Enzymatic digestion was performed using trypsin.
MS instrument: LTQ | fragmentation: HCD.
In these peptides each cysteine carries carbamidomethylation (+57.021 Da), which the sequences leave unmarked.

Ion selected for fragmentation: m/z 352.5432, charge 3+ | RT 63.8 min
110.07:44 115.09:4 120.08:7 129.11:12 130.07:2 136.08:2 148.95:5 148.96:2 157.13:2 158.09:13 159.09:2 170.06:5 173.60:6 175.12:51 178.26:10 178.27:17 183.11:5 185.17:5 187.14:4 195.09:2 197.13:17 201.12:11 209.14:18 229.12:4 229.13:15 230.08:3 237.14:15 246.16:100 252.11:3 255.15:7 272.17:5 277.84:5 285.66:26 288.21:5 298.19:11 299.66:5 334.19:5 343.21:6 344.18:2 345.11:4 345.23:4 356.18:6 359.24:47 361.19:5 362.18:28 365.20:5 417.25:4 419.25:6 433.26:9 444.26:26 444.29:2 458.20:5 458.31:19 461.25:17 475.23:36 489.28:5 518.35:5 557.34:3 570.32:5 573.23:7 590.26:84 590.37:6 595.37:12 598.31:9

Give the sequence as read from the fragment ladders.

A precursor at m/z 352.5432 with charge 3+ means a neutral mass of 1054.608 Da.

Beginning at water plus a proton (19.018), read the y ions from the C-terminus:
y1 175.12: +156.10 = R
y2 246.16: +71.04 = A
y3 359.24: +113.08 = L/I
y4 458.31: +99.07 = V
y5 595.37: +137.06 = H
Remaining mass between the last y ion and MH+: 460.25 = a stretch that the mass alone does not identify

b series, read from the N-terminus, starting from a proton (1.007):
b? 362.18: +361.17 = a stretch that the mass alone does not identify
b? 461.25: +99.07 = V
b? 598.31: +137.06 = H

So far the sequence reads [361.17 Da]VHVLAR, with masses in place of the unread parts. L stands for leucine or isoleucine, which have the same mass.

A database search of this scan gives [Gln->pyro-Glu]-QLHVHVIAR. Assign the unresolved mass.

361.17 Da is [Gln->pyro-Glu]-QLH, whose residues add up to 361.175.
Calculated mass 1054.604 Da; observed 1054.608 Da.

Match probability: 99%
Identified fragments:
m/z 246.16: y2
m/z 175.12: y1
m/z 359.24: y3
m/z 110.07: imm H
m/z 362.18: b3
m/z 458.31: y4
m/z 209.14: internal-HV-CO
m/z 197.13: a2
m/z 461.25: b4
m/z 229.13: y2-NH3
m/z 237.14: internal-HV
m/z 158.09: y1-NH3
m/z 595.37: y5
m/z 298.19: y5 2+
m/z 433.26: a4
m/z 598.31: b5
m/z 570.32: a5
m/z 299.66: b5 2+
m/z 334.19: a3
m/z 277.84: y7 3+
m/z 344.18: b3-H2O